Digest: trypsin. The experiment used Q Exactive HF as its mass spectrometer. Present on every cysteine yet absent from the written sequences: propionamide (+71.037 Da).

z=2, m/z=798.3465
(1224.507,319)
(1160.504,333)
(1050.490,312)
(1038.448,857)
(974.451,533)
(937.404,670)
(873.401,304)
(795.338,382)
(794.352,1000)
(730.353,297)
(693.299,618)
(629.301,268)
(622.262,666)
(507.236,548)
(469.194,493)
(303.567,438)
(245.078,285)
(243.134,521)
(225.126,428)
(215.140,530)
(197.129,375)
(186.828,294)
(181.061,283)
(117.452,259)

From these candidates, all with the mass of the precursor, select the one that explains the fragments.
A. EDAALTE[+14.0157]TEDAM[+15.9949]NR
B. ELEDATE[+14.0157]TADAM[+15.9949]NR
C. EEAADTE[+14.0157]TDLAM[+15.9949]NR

Pick B, ELEDATE[+14.0157]TADAM[+15.9949]NR. Matches among the b and y ions: 4 for A, 9 for B and 2 for C.

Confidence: good, 90%
Annotated peaks: y4 (507.236), y5 +D (622.262), y6 +A (693.299), y7 +T (794.352), y8 +E[+14.0157] (937.404), y9 +T (1038.448), y11 +DA (1224.507), b2 +EL (243.134), b11 (1160.504), y6-CH4SO (629.301), y7-CH4SO (730.353), y8-CH4SO (873.401), y9-CH4SO (974.451), b2-H2O (225.126), b4-H2O (469.194), a2 (215.140), internal-ED (245.078)